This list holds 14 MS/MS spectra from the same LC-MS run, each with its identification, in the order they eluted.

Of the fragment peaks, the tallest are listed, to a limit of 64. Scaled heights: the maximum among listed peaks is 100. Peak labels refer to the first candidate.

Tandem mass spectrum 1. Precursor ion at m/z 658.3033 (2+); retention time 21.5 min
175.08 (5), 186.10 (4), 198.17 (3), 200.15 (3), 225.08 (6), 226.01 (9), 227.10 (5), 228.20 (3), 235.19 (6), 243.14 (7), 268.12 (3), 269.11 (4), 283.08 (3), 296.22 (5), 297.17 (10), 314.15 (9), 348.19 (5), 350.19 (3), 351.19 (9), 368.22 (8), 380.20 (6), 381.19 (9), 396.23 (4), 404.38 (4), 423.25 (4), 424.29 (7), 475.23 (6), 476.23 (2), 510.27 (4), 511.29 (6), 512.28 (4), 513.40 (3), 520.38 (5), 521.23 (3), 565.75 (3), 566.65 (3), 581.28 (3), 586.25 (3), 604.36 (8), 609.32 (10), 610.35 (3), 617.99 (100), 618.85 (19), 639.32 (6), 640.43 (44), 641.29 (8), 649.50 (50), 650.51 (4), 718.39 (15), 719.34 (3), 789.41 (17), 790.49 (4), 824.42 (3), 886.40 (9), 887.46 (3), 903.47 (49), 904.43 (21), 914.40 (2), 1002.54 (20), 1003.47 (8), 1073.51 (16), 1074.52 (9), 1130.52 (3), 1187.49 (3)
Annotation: 175.08 y1; 404.38 y3; 475.23 y4; 604.36 y5; 718.39 y6; 789.41 y7; 903.47 y8; 1002.54 y9; 1073.51 y10; 243.14 b2; 314.15 b3; 586.25 y5-H2O; 886.40 y8-NH3; 225.08 b2-H2O; 226.01 b2-NH3; 296.22 b3-H2O; 297.17 b3-NH3; 396.23 b4-NH3; 510.27 b5-NH3; 581.28 b6-NH3; 824.42 b8-NH3; 649.50 precursor-H2O^2; 476.23 y4 13C; 719.34 y6 13C; 790.49 y7 13C; 887.46 y8-NH3 13C; 904.43 y8 13C; 1003.47 y9 13C; 1074.52 y10 13C
Leading candidate: QNAVNANEANDR
Assignment confidence: high, 99%
Explained intensity: 50%; Bond coverage: 9 of 11; Order taken from the database: Q1-N2, N10-D11

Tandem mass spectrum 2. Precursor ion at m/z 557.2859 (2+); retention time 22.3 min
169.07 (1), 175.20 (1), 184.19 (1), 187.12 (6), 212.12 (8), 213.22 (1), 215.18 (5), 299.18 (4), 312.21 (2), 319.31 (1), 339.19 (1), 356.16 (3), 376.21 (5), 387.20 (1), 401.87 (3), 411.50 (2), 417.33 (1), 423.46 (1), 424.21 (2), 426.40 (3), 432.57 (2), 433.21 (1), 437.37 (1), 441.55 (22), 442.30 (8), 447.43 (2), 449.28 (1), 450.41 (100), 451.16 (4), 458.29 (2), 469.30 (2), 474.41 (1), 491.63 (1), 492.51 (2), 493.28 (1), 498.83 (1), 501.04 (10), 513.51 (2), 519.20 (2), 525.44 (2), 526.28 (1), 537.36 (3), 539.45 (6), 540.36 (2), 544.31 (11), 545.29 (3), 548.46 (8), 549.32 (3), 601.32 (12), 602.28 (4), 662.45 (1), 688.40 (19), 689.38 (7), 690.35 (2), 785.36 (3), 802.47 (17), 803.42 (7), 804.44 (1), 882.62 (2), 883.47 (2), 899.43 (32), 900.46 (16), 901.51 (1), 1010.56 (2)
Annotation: 376.21 y4; 544.31 y6; 601.32 y7; 688.40 y8; 802.47 y9; 401.87 y9^2; 899.43 y10; 450.41 y10^2; 501.04 y11^2; 215.18 b2; 426.40 b4; 785.36 y9-NH3; 187.12 a2; 548.46 precursor-H2O^2; 545.29 y6 13C; 602.28 y7 13C; 689.38 y8 13C; 803.42 y9 13C; 900.46 y10 13C
Leading candidate: LTPNSGPAGGSR
Assignment confidence: high, 99%
Explained intensity: 70%; Bond coverage: 7 of 11; Order taken from the database: P7-A8, G9-R12

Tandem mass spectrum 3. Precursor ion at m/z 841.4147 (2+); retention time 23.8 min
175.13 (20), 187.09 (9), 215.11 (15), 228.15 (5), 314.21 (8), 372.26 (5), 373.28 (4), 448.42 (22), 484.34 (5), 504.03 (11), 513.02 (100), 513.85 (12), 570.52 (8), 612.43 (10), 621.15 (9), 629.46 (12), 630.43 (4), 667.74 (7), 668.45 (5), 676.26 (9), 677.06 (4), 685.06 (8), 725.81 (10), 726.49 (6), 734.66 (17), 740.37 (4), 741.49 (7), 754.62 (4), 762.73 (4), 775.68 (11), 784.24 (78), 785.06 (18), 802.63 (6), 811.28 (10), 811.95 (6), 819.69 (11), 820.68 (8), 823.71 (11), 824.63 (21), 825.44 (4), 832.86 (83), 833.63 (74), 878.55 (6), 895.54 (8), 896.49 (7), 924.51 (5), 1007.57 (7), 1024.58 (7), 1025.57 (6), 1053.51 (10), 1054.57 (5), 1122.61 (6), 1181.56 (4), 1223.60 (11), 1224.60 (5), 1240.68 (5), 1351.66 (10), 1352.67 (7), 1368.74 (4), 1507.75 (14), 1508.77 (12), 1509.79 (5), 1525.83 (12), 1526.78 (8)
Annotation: 175.13 y1; 629.46 y5; 895.54 y7; 448.42 y7^2; 1024.58 y8; 513.02 y8^2; 570.52 y9^2; 1240.68 y10; 621.15 y10^2; 1368.74 y11; 685.06 y11^2; 734.66 y12^2; 784.24 y13^2; 215.11 b2; 314.21 b3; 924.51 b8; 1053.51 b9; 1181.56 b10; 1351.66 b12; 1507.75 b13; 484.34 y4-NH3; 612.43 y5-NH3; 740.37 y6-H2O; 741.49 y6-NH3; 878.55 y7-NH3; 1007.57 y8-NH3; 504.03 y8-H2O^2; 1122.61 y9-NH3; 1223.60 y10-NH3; 187.09 a2; 832.86 precursor-H2O^2; 1054.57 b9 13C; 1224.60 y10-NH3 13C; 1352.67 b12 13C; 1508.77 b13 13C
Leading candidate: DVVQTDEHEQGLRR
Assignment confidence: high, 99%
Explained intensity: 65%; Bond coverage: 12 of 13; Order taken from the database: G11-L12

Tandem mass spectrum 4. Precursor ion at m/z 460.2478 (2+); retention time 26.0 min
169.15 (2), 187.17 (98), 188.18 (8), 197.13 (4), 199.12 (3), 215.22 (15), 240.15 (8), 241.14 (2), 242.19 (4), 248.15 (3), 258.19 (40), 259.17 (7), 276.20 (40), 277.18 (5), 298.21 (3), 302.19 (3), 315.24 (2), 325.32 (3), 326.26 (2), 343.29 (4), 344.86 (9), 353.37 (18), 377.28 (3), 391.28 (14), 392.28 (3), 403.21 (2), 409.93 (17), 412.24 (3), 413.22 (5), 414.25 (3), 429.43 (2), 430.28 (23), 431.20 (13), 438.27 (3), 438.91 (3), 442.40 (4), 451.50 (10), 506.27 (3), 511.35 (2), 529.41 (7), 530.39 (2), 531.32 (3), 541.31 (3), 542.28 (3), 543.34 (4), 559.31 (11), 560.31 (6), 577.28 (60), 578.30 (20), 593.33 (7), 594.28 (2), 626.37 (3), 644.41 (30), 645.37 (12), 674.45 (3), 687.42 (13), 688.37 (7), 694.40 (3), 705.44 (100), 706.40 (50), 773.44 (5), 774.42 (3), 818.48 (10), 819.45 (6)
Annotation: 276.20 y2; 391.28 y3; 577.28 y4; 705.44 y5; 353.37 y5^2; 818.48 y6; 409.93 y6^2; 215.22 b2; 343.29 b3; 529.41 b4; 644.41 b5; 773.44 b6; 258.19 y2-H2O; 559.31 y4-H2O; 687.42 y5-H2O; 197.13 b2-H2O; 325.32 b3-H2O; 511.35 b4-H2O; 626.37 b5-H2O; 187.17 a2; 315.24 a3; 451.50 precursor-H2O^2; 392.28 y3 13C; 530.39 b4 13C; 578.30 y4 13C; 645.37 b5 13C; 706.40 y5 13C; 774.42 b6 13C; 819.45 y6 13C
Leading candidate: TLKWDEK
Assignment confidence: high, 99%
Explained intensity: 78%; Bond coverage: 6 of 6; Order taken from the database: none

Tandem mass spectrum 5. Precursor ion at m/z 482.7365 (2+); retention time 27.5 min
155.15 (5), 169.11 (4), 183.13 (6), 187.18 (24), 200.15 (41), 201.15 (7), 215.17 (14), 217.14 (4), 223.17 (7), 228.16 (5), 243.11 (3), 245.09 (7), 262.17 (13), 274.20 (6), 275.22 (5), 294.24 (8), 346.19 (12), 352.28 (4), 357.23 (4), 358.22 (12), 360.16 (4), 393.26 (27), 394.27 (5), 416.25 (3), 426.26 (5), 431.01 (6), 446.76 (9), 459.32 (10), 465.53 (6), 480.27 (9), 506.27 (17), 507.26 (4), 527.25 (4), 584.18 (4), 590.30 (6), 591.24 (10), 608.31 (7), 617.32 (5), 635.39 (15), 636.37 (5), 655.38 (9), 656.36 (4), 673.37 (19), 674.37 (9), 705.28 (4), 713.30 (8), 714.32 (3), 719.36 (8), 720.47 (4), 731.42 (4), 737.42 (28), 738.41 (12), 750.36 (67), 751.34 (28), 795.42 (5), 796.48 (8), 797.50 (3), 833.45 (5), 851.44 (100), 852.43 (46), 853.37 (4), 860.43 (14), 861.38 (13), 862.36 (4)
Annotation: 262.17 y2; 393.26 y3; 506.27 y4; 635.39 y5; 750.36 y6; 851.44 y7; 426.26 y7^2; 215.17 b2; 459.32 b4; 617.32 y5-H2O; 833.45 y7-H2O; 187.18 a2; 394.27 y3 13C; 507.26 y4 13C; 636.37 y5 13C; 751.34 y6 13C; 852.43 y7 13C
Leading candidate: ITDEIMDK
Assignment confidence: high, 99%
Explained intensity: 51%; Bond coverage: 6 of 7; Order taken from the database: D7-K8

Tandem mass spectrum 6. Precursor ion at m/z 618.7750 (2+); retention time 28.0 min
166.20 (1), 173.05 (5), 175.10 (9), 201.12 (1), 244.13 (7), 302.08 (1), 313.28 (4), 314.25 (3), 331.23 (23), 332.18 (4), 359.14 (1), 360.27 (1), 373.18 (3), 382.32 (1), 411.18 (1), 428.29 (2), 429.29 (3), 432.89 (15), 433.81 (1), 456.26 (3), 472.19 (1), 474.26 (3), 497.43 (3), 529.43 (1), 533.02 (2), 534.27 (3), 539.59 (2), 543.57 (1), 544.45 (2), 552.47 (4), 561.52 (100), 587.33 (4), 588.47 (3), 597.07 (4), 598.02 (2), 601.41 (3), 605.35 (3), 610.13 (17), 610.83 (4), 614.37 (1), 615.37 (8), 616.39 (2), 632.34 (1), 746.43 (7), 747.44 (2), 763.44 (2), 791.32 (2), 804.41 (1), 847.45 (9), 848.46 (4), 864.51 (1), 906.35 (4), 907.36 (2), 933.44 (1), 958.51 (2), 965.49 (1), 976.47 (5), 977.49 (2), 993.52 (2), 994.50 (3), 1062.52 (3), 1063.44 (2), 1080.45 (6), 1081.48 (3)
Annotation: 175.10 y1; 331.23 y2; 632.34 y4; 432.89 y6^2; 497.43 y7^2; 533.02 y8^2; 561.52 y9^2; 173.05 b2; 244.13 b3; 373.18 b4; 474.26 b5; 605.35 b6; 791.32 b7; 906.35 b8; 1062.52 b9; 313.28 y2-H2O; 429.29 y3-NH3; 615.37 y4-NH3; 746.43 y5-NH3; 847.45 y6-NH3; 976.47 y7-NH3; 456.26 b5-H2O; 587.33 b6-H2O; 610.13 precursor-H2O^2; 616.39 y4-NH3 13C; 747.44 y5-NH3 13C; 848.46 y6-NH3 13C; 907.36 b8 13C; 977.49 y7-NH3 13C; 1063.44 b9 13C
Leading candidate: DGAETMWDRR
Assignment confidence: high, 99%
Explained intensity: 79%; Bond coverage: 9 of 9; Order taken from the database: none

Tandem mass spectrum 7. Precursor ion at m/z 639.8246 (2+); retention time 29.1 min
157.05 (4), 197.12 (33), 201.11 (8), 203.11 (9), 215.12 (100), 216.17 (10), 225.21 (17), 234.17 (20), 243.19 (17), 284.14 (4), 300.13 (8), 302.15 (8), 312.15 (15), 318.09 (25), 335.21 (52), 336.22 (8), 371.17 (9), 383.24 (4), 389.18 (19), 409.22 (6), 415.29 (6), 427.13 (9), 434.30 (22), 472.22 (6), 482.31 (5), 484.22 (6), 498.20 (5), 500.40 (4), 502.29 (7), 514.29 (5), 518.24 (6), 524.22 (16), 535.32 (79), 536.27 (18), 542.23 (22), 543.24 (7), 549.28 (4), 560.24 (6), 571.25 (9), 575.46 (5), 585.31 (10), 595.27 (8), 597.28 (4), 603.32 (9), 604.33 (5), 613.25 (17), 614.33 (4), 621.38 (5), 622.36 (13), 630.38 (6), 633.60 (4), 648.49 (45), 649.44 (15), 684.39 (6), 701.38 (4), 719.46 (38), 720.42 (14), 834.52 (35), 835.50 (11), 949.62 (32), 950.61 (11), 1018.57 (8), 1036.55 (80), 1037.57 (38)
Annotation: 234.17 y2; 335.21 y3; 434.30 y4; 535.32 y5; 648.49 y6; 719.46 y7; 834.52 y8; 949.62 y9; 1036.55 y10; 575.46 y11^2; 243.19 b2; 560.24 b5; 518.24 y5-NH3; 630.38 y6-H2O; 701.38 y7-H2O; 1018.57 y10-H2O; 225.21 b2-H2O; 312.15 b3-H2O; 427.13 b4-H2O; 542.23 b5-H2O; 613.25 b6-H2O; 215.12 a2; 302.15 a3; 603.32 a6; 536.27 y5 13C; 614.33 b6-H2O 13C; 649.44 y6 13C; 720.42 y7 13C; 835.50 y8 13C; 950.61 y9 13C; 1037.57 y10 13C
Leading candidate: ELSDDAITVTSK
Assignment confidence: high, 99%
Explained intensity: 73%; Bond coverage: 10 of 11; Order taken from the database: S11-K12

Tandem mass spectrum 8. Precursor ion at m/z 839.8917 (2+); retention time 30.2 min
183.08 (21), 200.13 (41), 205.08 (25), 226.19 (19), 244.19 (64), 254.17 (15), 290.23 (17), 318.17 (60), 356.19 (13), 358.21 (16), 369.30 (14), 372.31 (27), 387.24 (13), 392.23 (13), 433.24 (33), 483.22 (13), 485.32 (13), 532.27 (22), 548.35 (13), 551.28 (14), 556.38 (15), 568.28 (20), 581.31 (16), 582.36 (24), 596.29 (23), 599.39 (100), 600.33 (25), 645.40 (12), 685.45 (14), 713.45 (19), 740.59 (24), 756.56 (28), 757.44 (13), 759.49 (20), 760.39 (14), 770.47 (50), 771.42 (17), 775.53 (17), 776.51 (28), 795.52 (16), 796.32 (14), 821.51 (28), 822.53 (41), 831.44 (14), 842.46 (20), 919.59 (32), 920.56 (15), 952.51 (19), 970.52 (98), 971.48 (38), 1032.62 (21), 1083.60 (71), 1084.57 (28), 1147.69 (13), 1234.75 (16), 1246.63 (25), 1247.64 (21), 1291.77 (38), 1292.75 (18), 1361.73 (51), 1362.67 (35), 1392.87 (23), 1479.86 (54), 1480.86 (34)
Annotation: 244.19 y2; 358.21 y3; 599.39 y6; 713.45 y7; 770.47 y8; 970.52 y10; 1083.60 y11; 1246.63 y12; 1361.73 y13; 205.08 b2; 318.17 b3; 433.24 b4; 596.29 b5; 226.19 y2-H2O; 485.32 y5-NH3; 581.31 y6-H2O; 582.36 y6-NH3; 952.51 y10-H2O; 290.23 a3; 568.28 a5; 600.33 y6 13C; 771.42 y8 13C; 971.48 y10 13C; 1084.57 y11 13C; 1247.64 y12 13C; 1362.67 y13 13C
Leading candidate: M[Oxidation]GIDYIEAGNPGSNPK
Assignment confidence: high, 99%
Explained intensity: 54%; Bond coverage: 10 of 15; Order taken from the database: M1-G2, E7-A8, P11-S13, P15-K16

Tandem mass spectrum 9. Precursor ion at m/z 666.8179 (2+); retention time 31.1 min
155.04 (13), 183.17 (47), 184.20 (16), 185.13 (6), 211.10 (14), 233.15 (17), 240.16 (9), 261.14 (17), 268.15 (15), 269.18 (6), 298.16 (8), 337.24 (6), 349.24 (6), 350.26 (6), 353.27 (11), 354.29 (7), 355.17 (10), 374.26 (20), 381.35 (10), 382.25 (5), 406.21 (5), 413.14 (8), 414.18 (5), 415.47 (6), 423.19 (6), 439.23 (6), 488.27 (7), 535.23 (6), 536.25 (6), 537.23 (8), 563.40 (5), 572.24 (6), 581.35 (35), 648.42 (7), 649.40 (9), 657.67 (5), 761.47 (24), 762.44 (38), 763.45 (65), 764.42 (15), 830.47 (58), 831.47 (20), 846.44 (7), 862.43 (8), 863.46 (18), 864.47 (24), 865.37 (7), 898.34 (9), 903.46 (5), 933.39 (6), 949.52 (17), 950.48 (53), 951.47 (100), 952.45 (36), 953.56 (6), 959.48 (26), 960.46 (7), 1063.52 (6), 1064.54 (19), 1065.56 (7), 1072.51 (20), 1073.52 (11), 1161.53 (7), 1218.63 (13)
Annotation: 488.27 y4; 830.47 y7; 959.48 y8; 1072.51 y9; 261.14 b2; 374.26 b3; 233.15 a2; 831.47 y7 13C; 960.46 y8 13C; 1073.52 y9 13C
Leading candidate: M[Oxidation]LLEPMNPSER
Assignment confidence: fairly high, 90%
Explained intensity: 20%; Bond coverage: 4 of 10; Order taken from the database: M1-L2, P5-N7, P8-R11

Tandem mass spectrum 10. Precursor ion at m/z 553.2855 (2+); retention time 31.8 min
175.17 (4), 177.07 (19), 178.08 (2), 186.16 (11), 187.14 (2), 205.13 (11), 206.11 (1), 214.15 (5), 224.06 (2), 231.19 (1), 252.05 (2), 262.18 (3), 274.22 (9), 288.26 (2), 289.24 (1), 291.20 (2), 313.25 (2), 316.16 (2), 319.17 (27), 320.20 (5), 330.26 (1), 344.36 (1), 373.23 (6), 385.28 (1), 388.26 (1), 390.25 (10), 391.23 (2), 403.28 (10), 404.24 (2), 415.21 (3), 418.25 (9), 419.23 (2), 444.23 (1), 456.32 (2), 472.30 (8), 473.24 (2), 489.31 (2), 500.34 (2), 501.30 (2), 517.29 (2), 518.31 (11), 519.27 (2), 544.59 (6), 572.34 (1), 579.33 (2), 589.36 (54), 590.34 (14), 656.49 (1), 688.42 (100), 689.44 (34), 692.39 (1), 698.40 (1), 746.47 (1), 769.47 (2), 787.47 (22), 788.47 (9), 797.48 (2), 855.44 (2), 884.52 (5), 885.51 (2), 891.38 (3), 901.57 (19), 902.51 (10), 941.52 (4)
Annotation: 175.17 y1; 274.22 y2; 403.28 y3; 518.31 y4; 589.36 y5; 688.42 y6; 787.47 y7; 901.57 y8; 205.13 b2; 319.17 b3; 418.25 b4; 517.29 b5; 884.52 y8-NH3; 177.07 a2; 291.20 a3; 390.25 a4; 489.31 a5; 404.24 y3 13C; 419.23 b4 13C; 519.27 y4 13C; 590.34 y5 13C; 689.44 y6 13C; 788.47 y7 13C; 885.51 y8-NH3 13C; 902.51 y8 13C
Leading candidate: GFNVVADEVR
Assignment confidence: high, 99%
Explained intensity: 80%; Bond coverage: 8 of 9; Order taken from the database: G1-F2

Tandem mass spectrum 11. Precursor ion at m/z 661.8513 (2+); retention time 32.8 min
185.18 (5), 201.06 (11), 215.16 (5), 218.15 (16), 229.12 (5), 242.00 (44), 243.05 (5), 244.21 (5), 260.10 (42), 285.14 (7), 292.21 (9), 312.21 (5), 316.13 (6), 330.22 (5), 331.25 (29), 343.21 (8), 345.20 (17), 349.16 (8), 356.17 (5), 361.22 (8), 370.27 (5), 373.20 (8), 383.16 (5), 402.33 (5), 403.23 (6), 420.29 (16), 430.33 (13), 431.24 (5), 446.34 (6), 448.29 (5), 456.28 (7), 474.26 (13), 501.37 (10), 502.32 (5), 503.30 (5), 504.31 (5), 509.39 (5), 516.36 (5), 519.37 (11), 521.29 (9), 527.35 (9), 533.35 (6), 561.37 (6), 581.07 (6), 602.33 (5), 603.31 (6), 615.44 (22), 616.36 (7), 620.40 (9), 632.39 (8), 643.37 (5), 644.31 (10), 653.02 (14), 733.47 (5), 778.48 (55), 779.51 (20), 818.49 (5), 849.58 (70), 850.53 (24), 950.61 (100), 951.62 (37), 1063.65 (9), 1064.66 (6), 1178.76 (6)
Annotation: 218.15 y2; 331.25 y3; 430.33 y4; 501.37 y5; 615.44 y6; 778.48 y7; 849.58 y8; 950.61 y9; 1063.65 y10; 1178.76 y11; 260.10 b3; 373.20 b4; 474.26 b5; 201.06 y2-NH3; 242.00 b3-H2O; 456.28 b5-H2O; 527.35 b6-H2O; 345.20 a4; 446.34 a5; 653.02 precursor-H2O^2; 431.24 y4 13C; 616.36 y6 13C; 779.51 y7 13C; 850.53 y8 13C; 951.62 y9 13C; 1064.66 y10 13C
Leading candidate: GSDLTAYNAVLAK
Assignment confidence: high, 99%
Explained intensity: 71%; Bond coverage: 10 of 12; Order taken from the database: G1-S2, A12-K13

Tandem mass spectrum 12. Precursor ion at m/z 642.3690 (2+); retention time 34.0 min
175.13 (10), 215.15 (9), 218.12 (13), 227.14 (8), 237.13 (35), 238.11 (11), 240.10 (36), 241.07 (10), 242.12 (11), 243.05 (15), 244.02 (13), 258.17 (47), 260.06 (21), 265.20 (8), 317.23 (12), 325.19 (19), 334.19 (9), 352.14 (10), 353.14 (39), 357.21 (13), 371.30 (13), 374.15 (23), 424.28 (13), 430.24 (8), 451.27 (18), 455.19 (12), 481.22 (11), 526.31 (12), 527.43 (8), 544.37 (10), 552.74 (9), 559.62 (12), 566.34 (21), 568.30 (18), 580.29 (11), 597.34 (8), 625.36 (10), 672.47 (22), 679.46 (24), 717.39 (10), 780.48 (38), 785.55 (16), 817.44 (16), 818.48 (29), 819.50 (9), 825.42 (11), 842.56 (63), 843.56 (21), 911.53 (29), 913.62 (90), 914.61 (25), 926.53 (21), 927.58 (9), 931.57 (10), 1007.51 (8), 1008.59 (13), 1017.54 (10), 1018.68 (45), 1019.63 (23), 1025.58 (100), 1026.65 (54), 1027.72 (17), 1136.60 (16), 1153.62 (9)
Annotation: 218.12 y2; 317.23 y3; 430.24 y4; 544.37 y5; 672.47 y6; 785.55 y7; 842.56 y8; 913.62 y9; 1026.65 y10; 258.17 b2; 371.30 b3; 526.31 y5-H2O; 240.10 b2-H2O; 353.14 b3-H2O; 424.28 b4-H2O; 481.22 b5-H2O; 843.56 y8 13C; 914.61 y9 13C; 1027.72 y10 13C
Leading candidate: EQIAGIQNLVAK
Assignment confidence: high, 99%
Explained intensity: 40%; Bond coverage: 9 of 11; Order taken from the database: E1-Q2, A11-K12

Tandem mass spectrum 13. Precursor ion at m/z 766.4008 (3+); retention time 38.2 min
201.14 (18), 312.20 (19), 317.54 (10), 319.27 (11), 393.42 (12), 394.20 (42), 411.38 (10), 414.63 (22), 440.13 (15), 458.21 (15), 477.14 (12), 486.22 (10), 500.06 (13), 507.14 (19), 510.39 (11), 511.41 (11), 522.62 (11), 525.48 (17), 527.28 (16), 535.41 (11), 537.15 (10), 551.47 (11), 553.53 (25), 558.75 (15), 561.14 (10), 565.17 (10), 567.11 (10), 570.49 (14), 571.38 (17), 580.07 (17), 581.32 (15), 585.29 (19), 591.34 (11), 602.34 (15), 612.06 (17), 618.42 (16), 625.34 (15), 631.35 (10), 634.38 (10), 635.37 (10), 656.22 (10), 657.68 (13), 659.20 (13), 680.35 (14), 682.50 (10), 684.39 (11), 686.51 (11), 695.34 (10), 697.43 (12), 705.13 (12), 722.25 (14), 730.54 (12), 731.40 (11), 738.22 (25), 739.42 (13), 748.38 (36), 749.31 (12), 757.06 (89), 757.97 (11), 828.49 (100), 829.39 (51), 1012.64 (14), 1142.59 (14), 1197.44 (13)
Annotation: 319.27 y3; 618.42 y6; 828.49 y8; 1012.64 y10; 458.21 b4; 684.39 b6; 440.13 b4-H2O; 201.14 a2; 571.38 b5 or y11^2; 829.39 y8 13C
Leading candidate: EVNDIIANEGTEALPITVVDGK
Assignment confidence: fairly high, 90%
Explained intensity: 24%; Bond coverage: 6 of 21; Order taken from the database: E1-D4, A7-E12, A13-L14, P15-I16, T17-V19, D20-K22

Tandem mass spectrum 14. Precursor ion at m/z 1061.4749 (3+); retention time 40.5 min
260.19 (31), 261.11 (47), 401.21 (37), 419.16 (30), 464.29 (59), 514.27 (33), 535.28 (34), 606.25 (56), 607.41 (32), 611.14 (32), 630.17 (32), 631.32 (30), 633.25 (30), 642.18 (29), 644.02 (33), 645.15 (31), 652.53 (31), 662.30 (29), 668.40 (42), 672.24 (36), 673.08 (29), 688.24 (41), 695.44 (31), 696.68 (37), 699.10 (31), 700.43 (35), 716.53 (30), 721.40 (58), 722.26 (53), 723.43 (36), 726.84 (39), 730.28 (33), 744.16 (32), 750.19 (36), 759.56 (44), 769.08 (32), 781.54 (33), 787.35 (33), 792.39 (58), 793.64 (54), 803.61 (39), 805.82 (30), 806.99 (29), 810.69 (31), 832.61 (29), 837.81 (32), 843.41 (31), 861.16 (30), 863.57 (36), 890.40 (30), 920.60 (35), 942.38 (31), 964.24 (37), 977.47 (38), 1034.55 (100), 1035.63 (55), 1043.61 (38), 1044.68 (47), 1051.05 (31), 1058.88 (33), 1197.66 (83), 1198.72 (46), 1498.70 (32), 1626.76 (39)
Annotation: 260.19 y2; 464.29 y4; 535.28 y5; 606.25 y6; 721.40 y7; 792.39 y8; 1034.55 y10; 1197.66 y11; 1626.76 y16; 419.16 b4; 843.41 b15^2; 514.27 b5-H2O; 662.30 b6-NH3; 920.60 y9 or b17-H2O^2; 1035.63 y10 13C; 1198.72 y11 13C
Leading candidate: SDESLFDSNIATFEEDGGAYNQADAAGFIK
Assignment confidence: fairly high, 90%
Explained intensity: 32%; Bond coverage: 11 of 29; Order taken from the database: S1-S4, L5-E14, D16-A19, N21-Q22, G27-F28, I29-K30

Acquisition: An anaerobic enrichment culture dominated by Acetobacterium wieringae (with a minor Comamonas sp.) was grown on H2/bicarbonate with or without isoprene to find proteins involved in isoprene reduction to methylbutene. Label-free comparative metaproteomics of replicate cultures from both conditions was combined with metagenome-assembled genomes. The sample: organism: enrichment culture (Acetobacterium wieringae and Comamonas sp.); material: cells; medium: H2/bicarbonate minimal medium; treatment: isoprene; time: 10 days. Proteins were digested with trypsin. Fragment spectra were generated by HCD and measured on Orbitrap Fusion Lumos. Fragment masses are of low resolution, good to about 0.5 m/z.